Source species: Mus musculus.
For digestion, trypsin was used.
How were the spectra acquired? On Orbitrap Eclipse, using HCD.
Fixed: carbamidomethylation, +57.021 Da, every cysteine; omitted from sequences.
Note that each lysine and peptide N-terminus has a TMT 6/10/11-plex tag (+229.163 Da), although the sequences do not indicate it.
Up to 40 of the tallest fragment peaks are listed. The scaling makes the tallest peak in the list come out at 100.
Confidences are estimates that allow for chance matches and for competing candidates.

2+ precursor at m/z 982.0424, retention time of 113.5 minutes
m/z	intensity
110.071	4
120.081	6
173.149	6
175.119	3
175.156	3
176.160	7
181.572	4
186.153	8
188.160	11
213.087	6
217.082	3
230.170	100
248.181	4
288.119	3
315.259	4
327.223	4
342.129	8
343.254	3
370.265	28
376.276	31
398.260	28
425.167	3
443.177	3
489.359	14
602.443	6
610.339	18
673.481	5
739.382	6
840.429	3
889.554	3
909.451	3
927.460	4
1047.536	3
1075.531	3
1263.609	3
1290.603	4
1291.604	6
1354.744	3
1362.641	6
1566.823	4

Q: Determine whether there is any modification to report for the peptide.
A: The answer is no.

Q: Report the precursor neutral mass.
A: Subtract 1.00728 from the m/z and multiply the result by 2: 1962.070 Da.

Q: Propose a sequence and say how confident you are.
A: PAPDETSFSEALLK
Probability: 99%

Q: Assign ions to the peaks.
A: imm(F) 120.081; int(PD) 213.087; int(SE) 217.082; whole tag 230.170; int(SEA) 288.119; b1 327.223; int(PDE) 342.129; a2 370.265; y1 376.276; b2 398.260; int(PDET) 443.177; y2 489.359; y3 602.443; b4 610.339; y4 673.481; b5 739.382; b6 840.429; y6 889.554; b7-H2O 909.451; b7 927.460; b10 1290.603

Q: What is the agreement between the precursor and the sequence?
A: Referenced to the computed m/z of 982.0431, the error is -0.7 ppm.

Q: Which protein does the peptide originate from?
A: Interleukin enhancer-binding factor 2 (Ilf2, Q9CXY6), residues 46 to 59.